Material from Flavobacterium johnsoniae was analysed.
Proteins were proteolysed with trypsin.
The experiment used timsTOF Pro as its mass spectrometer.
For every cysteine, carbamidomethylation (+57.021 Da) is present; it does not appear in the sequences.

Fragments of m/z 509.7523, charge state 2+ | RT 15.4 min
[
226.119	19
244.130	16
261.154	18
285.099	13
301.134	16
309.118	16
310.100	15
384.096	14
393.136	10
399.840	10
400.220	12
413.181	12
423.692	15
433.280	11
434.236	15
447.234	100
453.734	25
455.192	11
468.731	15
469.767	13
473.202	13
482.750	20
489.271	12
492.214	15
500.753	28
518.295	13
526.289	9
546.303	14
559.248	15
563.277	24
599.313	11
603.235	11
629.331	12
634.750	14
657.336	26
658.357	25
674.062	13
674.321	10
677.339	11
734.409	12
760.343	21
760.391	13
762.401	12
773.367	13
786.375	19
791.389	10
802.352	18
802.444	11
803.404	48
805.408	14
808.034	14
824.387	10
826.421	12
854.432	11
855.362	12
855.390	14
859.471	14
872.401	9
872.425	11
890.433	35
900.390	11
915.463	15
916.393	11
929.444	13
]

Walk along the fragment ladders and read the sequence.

The precursor has m/z 509.7523 and charge 2+, which gives a neutral mass of 1017.490 Da.

Reading the y ions from the C-terminus, with water plus a proton (19.018) as the start:
y2 261.154: +242.136 = perhaps E + L/I, or K + N (order unknown)
y3 447.234: +186.080 = W
y4 546.303: +99.069 = V
y6 803.404: +257.101 = perhaps A + W, or C(+57.02) + P, or E + Q (order unknown)
y7 890.433: +87.029 = S
Difference between MH+ and the last y ion: 128.06 = Q

b fragments, read from the N-terminus, starting with one proton (1.007):
b? 473.202: +472.195 = a gap (residues unknown)
b? 872.401: +399.199 = a gap (residues unknown)
Last b ion to whole peptide (MH+, less water): 128.09 = K

Joining the ladders at b 872.401 and y 261.154: 114.05 = N

Together the steps give QS[257.101]VWNK, with each open stretch written as its mass.

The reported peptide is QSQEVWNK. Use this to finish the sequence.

257.101 = QE (calculated 257.101)
The peptide's calculated mass is 1017.488 Da.

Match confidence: 99%
Identified fragments: y2-NH3 244.13 | y2 261.15 | y3 447.23 | b4-H2O 455.19 | b4 473.20 | prec-H2O++ 500.75 | y4 546.30 | y5-H2O 657.34 | y6-NH3 786.38 | y6 803.40 | b7-NH3 855.36 | b7 872.40 | y7-H2O 872.43 | y7 890.43